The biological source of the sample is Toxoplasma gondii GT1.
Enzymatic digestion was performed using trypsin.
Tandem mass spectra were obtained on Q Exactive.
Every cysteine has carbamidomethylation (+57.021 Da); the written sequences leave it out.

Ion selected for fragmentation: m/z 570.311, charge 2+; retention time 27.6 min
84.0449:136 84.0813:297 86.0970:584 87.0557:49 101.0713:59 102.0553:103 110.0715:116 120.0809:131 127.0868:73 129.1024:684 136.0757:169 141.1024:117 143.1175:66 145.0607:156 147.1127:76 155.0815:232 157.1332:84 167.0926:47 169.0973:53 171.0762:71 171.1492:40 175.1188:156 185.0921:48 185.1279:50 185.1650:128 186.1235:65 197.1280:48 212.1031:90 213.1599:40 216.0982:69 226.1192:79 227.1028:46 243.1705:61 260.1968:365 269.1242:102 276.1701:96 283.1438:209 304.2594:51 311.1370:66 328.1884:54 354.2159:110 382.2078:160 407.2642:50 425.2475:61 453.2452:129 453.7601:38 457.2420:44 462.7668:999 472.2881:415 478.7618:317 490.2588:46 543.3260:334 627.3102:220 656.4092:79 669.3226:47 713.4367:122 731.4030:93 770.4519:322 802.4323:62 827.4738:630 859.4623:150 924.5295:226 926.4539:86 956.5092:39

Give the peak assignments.
175.1188  y1 +R
472.2881  y4 +PSL
543.3260  y5 +A
656.4092  y6 +L
713.4367  y7 +G
770.4519  y8 +G
827.4738  y9 +G
924.5295  y10 +P
462.7668  y10 2+
145.0607  b2 +SG
216.0982  b3 +A
453.7601  y10-H2O 2+
127.0868  internal PG-CO
141.1024  internal AP-CO
155.0815  internal PG
157.1332  internal LA-CO
169.0973  internal AP
185.0921  internal PS
185.1279  internal LA
212.1031  internal PGG
226.1192  internal GAP
269.1242  internal PGGG
382.2078  internal PGGGL
453.2452  internal PGGGLA
86.0970  immonium L/I

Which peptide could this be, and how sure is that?
SGAPGGGLAPSLR
Confidence in the match: firm, 99%
Lower-ranked matches: none close

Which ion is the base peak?
Peak at m/z 462.7668, assigned y10 2+: the last 10 residues (PGGGLAPSLR), charge 2+.